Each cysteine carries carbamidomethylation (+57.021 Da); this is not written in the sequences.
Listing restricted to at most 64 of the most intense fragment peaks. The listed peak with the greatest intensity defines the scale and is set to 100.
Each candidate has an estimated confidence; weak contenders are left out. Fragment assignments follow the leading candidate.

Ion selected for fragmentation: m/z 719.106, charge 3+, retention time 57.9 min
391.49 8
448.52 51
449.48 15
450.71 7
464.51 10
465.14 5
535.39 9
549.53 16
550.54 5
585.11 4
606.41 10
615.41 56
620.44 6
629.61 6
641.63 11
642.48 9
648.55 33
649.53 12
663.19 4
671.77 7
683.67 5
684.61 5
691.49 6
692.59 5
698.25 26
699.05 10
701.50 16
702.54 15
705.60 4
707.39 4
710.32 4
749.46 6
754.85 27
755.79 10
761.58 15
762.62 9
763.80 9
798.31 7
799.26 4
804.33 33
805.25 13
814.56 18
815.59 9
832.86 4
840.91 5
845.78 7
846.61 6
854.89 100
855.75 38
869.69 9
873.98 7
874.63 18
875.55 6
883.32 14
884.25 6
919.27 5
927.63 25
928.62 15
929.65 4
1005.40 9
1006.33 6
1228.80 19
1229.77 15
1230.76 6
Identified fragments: 448.52 [y4] | 549.53 [y5] | 648.55 [y6] | 761.58 [y7] | 874.63 [y8] | 1228.80 [y12] | 629.61 [b5] | 814.56 [b7] | 927.63 [b8] | 464.51 [b8^2] | 585.11 [b11^2] | 641.63 [b12^2] | 698.25 [b13^2] | 754.85 [b14^2] | 804.33 [b15^2] | 854.89 [b16^2] | 883.32 [b17^2] | 1005.40 [b19^2] | 449.48 [y4 iso1] | 550.54 [y5 iso1] | 649.53 [y6 iso1] | 762.62 [y7 iso1] | 815.59 [b7 iso1] | 875.55 [y8 iso1] | 928.62 [b8 iso1] | 1229.77 [y12 iso1]
Proposed peptides: {"RVIFLGQLPSGLLLVTGPFK": "confident"}
PTMs: none | Chemical formula: C104H171N25O24 | Calculated mass: 2154.2929 Da | Matched intensity: 60% | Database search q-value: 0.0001 | Protein's organism: Chlamydomonas reinhardtii | Precursor neutral mass: 2154.296 Da | Order not fixed by the main ion series: R1-L5, G6-Q7, P9-G11, P18-F19

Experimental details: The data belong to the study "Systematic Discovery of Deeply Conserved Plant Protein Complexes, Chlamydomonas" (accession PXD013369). Organism(s): Chlamydomonas reinhardtii. Sample details: run type: fraction series; material: whole cells; fraction: 50. Proteins were proteolysed with trypsin. Fragmentation: CID. Fragment masses are of low resolution, good to about 0.5 m/z.